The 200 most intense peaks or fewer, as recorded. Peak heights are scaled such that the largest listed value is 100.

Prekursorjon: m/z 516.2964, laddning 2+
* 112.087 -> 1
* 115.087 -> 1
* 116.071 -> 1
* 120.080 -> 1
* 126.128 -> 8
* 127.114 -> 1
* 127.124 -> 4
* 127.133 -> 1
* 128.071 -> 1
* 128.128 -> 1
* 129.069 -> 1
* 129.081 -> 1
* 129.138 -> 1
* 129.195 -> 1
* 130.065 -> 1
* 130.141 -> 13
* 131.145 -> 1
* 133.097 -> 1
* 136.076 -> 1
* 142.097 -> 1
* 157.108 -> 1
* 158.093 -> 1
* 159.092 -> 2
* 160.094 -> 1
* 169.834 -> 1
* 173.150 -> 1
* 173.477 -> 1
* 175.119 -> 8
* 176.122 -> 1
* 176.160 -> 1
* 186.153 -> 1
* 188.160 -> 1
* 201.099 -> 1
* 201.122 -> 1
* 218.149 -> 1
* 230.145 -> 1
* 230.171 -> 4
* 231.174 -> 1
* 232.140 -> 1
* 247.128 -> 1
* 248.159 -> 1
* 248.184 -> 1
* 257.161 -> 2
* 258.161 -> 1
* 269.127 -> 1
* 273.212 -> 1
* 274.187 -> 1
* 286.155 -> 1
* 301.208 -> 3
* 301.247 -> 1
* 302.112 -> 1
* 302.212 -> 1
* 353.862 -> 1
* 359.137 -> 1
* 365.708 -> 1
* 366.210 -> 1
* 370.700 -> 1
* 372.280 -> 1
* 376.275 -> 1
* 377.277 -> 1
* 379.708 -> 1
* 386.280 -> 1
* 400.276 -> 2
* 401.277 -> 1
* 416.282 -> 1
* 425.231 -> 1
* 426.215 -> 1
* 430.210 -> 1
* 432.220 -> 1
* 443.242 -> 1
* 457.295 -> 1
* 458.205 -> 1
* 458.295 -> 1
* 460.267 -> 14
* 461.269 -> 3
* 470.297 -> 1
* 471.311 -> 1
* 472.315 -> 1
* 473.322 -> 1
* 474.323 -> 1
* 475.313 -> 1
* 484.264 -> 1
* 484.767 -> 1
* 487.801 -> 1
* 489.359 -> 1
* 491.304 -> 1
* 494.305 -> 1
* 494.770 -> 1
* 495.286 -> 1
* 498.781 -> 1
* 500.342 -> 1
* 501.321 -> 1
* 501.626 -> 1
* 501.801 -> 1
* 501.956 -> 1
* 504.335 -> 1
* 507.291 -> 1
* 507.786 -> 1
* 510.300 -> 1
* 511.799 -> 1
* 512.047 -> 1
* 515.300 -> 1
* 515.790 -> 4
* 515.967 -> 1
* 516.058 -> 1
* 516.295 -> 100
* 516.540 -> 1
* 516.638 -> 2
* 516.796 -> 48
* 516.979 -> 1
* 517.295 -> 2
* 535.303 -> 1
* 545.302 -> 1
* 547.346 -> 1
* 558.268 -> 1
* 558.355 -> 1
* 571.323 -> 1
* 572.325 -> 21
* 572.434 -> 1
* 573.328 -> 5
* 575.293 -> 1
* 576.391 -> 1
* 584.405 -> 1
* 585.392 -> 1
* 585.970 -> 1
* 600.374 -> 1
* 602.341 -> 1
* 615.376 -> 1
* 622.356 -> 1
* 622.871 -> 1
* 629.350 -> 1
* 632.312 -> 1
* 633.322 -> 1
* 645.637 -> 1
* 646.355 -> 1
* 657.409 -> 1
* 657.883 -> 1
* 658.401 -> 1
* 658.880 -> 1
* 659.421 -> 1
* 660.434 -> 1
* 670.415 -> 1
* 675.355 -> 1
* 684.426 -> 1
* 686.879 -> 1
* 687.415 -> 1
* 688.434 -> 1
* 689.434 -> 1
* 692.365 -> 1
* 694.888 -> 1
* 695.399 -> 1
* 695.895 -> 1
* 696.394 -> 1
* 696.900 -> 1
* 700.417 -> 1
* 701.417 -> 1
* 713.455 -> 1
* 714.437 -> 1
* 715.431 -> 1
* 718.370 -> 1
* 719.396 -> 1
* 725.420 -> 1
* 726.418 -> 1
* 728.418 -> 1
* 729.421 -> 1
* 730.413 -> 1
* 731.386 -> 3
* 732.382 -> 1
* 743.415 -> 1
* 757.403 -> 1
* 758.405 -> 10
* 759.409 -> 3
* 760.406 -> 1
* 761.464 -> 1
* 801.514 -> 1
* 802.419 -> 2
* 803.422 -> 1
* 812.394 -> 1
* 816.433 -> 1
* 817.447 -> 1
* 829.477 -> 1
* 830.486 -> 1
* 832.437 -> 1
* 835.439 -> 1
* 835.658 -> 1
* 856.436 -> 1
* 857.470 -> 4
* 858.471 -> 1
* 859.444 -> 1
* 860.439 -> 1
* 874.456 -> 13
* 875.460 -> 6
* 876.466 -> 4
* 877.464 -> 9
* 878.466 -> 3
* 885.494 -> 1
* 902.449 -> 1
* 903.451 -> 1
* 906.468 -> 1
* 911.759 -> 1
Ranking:
- (tmt)-AVGDWVR 0.99
Monoisotopic mass: 1030.5763 Da
Explained intensity: 77%
Bonds covered: 6 of 6
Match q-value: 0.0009
Protein: Uncharacterized protein (CHLRE_10g463350v5, A8I1E4)
Protein's organism: Chlamydomonas reinhardtii
Precursor neutral mass: 1030.578 Da
Stretches of unproven order: none
Fragment assignments: 516.30 is precursor 2+, 516.80 is precursor 2+ isotope, 572.33 is b4, 460.27 is y3, 130.14 is tag reporter, 758.41 is b5, 126.13 is tag reporter, 175.12 is y1, 573.33 is b4 isotope, 127.12 is tag reporter, 857.47 is b6, 230.17 is intact tag, 759.41 is b5 isotope, 461.27 is y3 isotope, 731.39 is y6, 301.21 is b1, 159.09 is W immonium, 517.30 is precursor 2+ 2nd isotope, 400.28 is b2, 257.16 is y2-NH3, 632.31 is y5, 730.41 is a5, 158.09 is y1-NH3, 858.47 is b6 isotope, 829.48 is a6, 507.29 is precursor-H2O 2+, 273.21 is a1, 443.24 is y3-NH3, 258.16 is internal-WV-CO, 457.30 is b3, 372.28 is a2, 507.79 is precursor-NH3 2+, 129.14 is tag reporter, 274.19 is y2, 112.09 is R-NH3 immonium, 176.12 is y1 isotope, 286.16 is internal-WV, 558.27 is y4-NH3, 131.15 is tag reporter, 830.49 is a6 isotope, 128.13 is tag reporter, 458.21 is internal-VGDW, 633.32 is y5 isotope, 401.28 is b2 isotope, 575.29 is y4, 302.21 is b1 isotope, 359.14 is internal-GDW, 231.17 is intact tag isotope, 458.30 is b3 isotope, 160.09 is W immonium isotope, 157.11 is y1-H2O, 127.13 is tag reporter, 760.41 is b5 2nd isotope, 302.11 is internal-DW

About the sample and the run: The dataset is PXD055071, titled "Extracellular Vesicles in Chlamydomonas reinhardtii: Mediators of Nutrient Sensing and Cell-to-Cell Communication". Species sampled: Chlamydomonas reinhardtii. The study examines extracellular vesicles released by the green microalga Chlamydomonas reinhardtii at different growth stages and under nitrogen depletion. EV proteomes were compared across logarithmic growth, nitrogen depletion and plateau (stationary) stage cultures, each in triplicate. Sample conditions: material: extracellular vesicles from culture medium. Proteolytic enzyme: trypsin. Measured on Orbitrap Fusion (HCD).